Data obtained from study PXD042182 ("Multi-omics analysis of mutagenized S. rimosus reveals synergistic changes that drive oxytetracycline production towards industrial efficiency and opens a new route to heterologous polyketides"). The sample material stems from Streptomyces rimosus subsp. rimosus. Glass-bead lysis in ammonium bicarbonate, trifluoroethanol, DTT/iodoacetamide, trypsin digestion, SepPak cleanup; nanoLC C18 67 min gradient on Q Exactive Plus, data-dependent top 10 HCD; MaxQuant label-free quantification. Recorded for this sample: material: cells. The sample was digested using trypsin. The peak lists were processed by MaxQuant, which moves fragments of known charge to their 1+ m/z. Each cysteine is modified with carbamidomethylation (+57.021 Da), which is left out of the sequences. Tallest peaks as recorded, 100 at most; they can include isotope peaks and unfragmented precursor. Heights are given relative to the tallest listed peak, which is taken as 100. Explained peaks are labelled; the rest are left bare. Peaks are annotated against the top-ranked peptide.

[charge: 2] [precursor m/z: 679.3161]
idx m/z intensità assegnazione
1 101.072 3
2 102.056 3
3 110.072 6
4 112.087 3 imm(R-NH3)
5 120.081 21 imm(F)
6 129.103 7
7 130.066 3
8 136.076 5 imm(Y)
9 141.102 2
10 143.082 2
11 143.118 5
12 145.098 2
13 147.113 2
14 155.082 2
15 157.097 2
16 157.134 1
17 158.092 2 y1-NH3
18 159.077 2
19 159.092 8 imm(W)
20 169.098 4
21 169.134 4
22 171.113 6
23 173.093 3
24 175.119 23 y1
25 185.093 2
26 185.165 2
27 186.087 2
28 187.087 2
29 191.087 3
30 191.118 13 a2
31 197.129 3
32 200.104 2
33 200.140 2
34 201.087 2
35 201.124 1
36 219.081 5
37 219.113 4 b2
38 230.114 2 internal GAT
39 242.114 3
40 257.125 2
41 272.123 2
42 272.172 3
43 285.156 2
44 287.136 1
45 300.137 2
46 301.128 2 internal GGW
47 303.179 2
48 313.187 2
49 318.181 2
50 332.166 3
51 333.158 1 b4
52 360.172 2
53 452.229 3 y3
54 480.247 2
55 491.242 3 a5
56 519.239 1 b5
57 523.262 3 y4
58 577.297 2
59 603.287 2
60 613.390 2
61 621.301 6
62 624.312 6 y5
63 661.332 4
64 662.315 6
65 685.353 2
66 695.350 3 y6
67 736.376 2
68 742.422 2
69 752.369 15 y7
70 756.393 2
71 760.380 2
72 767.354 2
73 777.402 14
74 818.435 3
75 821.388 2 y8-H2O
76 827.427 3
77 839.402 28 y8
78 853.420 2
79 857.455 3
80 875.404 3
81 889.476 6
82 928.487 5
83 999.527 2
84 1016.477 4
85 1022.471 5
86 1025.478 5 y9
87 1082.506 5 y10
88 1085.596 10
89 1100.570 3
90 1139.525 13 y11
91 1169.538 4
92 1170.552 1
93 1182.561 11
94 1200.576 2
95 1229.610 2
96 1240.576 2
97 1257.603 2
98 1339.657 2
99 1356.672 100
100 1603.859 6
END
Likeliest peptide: AFGGWSGATAYNR (confidence 99%)
Mods: none; Molecular formula: C61H84N18O18; Calculated monoisotopic mass: 1356.6211 Da; Error: -2.5 ppm; Order not fixed by the main ion series: A1-F2, Y11-N12